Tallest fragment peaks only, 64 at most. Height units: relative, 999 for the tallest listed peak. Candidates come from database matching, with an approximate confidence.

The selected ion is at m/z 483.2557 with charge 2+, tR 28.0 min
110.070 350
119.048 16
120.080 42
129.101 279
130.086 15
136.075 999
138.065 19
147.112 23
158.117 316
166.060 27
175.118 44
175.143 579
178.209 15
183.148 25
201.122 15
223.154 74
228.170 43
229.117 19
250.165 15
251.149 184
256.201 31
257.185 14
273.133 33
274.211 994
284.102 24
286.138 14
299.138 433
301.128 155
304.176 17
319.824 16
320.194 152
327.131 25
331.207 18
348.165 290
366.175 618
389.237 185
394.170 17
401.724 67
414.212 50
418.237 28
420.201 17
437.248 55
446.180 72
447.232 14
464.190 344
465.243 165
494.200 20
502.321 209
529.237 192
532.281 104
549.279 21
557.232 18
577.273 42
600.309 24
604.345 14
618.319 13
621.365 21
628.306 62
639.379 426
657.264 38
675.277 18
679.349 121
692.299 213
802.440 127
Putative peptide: unassigned
Measured neutral mass: 964.497 Da

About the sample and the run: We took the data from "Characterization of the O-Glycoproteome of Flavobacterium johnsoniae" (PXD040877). The analysed material came from Flavobacterium johnsoniae UW101. Conditions of this sample: strain: UW101; material: soluble fraction; extract: SDS-PAGE gel bands, trypsin digest. Protease used: trypsin. Analysis was carried out on Orbitrap Fusion Lumos.